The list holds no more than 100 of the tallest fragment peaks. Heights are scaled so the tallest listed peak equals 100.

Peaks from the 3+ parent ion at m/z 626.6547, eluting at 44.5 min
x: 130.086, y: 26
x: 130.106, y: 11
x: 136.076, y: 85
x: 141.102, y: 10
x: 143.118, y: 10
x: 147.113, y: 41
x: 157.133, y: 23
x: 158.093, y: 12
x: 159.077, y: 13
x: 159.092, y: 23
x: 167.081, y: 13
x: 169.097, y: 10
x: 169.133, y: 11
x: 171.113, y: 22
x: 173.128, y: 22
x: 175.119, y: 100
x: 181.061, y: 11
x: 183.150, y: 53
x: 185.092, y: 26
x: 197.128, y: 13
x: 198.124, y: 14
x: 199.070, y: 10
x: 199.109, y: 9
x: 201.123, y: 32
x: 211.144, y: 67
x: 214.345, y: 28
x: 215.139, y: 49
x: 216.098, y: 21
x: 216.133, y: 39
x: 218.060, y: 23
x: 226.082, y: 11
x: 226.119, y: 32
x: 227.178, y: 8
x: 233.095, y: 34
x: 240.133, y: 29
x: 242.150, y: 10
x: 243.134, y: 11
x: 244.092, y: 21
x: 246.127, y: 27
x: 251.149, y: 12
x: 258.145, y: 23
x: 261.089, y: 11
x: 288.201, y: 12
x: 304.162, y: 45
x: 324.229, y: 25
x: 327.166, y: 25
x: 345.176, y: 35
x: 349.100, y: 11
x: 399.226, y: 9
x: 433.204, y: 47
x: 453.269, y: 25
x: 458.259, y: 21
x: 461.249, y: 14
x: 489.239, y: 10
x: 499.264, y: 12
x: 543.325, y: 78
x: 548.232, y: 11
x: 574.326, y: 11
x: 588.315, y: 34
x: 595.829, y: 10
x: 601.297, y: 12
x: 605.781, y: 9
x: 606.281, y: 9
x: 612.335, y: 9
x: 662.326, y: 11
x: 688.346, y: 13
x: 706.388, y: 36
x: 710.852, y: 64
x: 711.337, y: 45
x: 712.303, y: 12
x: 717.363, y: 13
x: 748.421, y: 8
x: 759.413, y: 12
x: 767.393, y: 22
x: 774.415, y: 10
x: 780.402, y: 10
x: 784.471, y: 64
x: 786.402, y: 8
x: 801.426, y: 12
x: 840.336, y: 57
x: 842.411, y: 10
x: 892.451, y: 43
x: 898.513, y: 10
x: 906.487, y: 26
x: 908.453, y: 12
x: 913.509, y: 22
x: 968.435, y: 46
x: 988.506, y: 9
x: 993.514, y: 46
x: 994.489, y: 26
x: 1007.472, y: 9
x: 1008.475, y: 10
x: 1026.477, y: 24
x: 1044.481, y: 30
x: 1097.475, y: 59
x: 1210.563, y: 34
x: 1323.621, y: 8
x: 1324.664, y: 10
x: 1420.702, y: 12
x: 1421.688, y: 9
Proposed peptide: SKELPLLEKEYDEER
Conf.: secure
Elemental formula: C82H132N20O30; Calculated mass: 1876.9418 Da; Matched intensity: 34%; Bonds covered: 12 of 14; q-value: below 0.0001; Order not shown by the fragments: S1-K2, E10-Y11
Annotated peaks:
136.076	immonium Y
158.093	y1-NH3
175.119	y1
198.124	b2-H2O
199.109	b2-NH3
216.133	b2
304.162	y2
324.229	internal LPL
327.166	b3-H2O
345.176	b3
433.204	y3
453.269	internal ELPL
458.259	b4
548.232	y4
605.781	y9++
606.281	y9++ iso1
662.326	y10++
710.852	y11++
767.393	y12++
840.336	y6
968.435	y7
1097.475	y8
1210.563	y9
1420.702	y11
Probably mixed in: LAGNNPLLTGQR [z=2] - b3 242.150, y4 461.249, y7 784.471, y8 898.513

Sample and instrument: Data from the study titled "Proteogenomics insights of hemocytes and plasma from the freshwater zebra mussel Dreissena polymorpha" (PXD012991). The specimen is from Dreissena polymorpha. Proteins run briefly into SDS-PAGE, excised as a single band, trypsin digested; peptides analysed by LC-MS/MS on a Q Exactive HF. The protease used was trypsin.